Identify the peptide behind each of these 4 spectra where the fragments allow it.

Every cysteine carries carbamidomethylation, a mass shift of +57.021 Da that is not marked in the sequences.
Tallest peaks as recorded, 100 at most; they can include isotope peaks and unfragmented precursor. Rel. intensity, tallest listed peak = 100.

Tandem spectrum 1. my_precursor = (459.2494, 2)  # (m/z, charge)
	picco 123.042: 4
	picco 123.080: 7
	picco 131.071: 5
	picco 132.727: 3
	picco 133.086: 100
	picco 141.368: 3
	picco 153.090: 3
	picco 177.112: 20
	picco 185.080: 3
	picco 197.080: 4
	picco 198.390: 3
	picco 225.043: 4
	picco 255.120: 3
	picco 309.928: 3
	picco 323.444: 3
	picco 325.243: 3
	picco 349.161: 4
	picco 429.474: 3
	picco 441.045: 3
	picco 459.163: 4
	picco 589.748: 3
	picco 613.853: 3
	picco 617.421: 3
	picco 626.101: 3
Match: unknown

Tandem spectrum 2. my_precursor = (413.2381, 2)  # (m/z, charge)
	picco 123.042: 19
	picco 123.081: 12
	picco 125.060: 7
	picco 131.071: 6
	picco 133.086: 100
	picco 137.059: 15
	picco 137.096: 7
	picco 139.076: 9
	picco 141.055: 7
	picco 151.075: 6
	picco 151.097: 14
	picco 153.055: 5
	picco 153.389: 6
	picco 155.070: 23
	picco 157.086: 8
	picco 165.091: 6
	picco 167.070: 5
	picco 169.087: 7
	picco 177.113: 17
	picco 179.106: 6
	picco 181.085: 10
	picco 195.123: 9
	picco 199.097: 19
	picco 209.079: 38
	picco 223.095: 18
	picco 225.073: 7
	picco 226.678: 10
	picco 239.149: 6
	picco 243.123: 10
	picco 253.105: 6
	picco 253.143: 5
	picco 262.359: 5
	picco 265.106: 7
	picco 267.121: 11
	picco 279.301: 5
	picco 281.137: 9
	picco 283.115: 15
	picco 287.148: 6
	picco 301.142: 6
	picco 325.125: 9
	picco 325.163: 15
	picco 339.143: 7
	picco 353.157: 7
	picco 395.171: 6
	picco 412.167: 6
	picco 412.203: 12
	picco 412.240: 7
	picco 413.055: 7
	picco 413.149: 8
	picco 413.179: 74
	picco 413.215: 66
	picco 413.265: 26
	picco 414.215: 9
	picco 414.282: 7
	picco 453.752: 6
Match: no confident match

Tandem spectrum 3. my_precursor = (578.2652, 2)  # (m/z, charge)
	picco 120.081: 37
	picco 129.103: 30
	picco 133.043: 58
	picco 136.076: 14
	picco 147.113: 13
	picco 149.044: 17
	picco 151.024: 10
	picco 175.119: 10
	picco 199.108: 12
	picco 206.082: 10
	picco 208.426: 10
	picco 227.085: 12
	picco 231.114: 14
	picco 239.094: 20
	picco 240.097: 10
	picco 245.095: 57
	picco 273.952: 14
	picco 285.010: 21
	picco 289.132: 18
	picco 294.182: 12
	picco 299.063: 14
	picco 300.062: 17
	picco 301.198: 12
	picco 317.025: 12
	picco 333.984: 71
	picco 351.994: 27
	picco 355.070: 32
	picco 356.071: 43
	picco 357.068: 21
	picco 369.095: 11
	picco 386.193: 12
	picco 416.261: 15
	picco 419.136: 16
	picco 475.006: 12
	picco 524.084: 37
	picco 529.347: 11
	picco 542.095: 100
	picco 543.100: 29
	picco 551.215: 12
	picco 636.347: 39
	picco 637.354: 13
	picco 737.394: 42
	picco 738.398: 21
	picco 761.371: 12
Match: not identified

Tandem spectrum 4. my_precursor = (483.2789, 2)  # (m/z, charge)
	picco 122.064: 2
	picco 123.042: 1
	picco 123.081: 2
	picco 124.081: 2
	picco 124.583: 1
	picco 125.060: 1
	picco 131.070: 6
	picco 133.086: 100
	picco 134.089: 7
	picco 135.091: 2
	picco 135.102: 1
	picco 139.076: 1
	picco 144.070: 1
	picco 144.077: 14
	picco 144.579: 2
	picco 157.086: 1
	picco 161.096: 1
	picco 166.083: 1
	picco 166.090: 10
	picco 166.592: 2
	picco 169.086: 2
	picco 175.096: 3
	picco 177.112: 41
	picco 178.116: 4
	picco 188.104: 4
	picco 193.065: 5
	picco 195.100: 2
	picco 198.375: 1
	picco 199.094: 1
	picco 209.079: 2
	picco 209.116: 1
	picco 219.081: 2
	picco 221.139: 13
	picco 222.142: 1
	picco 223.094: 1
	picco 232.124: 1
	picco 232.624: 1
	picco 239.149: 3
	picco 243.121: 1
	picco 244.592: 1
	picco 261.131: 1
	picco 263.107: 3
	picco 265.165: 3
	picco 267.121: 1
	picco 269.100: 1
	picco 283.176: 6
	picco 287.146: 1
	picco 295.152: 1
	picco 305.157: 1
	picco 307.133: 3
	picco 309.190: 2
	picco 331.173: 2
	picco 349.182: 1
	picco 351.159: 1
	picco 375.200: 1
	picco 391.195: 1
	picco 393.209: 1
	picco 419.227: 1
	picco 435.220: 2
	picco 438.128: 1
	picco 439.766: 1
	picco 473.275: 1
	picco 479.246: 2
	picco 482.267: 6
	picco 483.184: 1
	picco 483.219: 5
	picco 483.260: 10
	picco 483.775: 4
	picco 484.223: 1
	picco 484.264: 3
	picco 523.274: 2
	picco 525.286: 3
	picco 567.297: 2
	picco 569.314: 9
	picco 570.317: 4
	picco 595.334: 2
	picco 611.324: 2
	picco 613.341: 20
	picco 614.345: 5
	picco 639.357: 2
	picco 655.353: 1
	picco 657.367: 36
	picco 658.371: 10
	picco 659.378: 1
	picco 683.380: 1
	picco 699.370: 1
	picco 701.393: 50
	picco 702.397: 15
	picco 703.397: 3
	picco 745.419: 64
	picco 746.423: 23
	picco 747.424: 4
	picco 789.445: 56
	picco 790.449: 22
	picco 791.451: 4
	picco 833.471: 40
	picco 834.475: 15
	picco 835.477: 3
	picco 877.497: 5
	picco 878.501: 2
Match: unidentified

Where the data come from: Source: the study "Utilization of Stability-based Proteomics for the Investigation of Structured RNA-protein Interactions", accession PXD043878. Derived from Homo sapiens. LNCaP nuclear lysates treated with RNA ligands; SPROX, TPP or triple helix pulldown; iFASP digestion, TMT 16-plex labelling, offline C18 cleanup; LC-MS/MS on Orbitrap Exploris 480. Experimental condition: strain: LNCaP; material: nuclear lysate. Digestion protease: trypsin. Spectra from Orbitrap Exploris 480, fragmentation method HCD.